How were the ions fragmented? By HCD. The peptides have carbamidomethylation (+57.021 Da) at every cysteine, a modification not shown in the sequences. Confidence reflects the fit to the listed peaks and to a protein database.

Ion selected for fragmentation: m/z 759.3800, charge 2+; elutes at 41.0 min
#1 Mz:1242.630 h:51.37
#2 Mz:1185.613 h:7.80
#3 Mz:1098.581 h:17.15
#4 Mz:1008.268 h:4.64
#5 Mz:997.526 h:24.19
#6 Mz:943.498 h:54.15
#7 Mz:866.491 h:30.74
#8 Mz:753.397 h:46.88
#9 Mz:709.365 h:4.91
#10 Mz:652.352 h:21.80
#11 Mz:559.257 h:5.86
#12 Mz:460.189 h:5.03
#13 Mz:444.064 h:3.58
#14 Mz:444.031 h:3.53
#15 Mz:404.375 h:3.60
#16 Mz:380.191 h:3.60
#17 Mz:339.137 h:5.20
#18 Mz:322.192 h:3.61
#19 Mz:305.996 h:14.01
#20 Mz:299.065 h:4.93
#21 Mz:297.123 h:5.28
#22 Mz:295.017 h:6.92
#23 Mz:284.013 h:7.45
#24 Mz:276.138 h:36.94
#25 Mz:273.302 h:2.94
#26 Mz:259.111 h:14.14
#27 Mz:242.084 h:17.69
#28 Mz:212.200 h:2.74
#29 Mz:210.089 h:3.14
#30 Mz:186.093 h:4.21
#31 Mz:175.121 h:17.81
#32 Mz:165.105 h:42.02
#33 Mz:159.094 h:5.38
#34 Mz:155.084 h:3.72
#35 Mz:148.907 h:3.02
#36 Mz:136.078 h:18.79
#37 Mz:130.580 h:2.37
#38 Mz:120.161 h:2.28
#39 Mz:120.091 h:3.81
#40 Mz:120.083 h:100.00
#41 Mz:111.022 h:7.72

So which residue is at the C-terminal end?
R = arginine.

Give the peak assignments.
immonium F = 120.083, immonium Y = 136.078, y1 = 175.121, b2-NH3 = 259.111, b2 = 276.138, y5 = 652.352, y6 = 753.397, y7 = 866.491, y8 = 997.526, y9 = 1098.581, y10 = 1185.613, y11 = 1242.630

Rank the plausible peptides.
FQGSTMLTSQYVR (near certain)

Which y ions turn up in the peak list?
y1, y5, y6, y7, y8, y9, y10 and y11.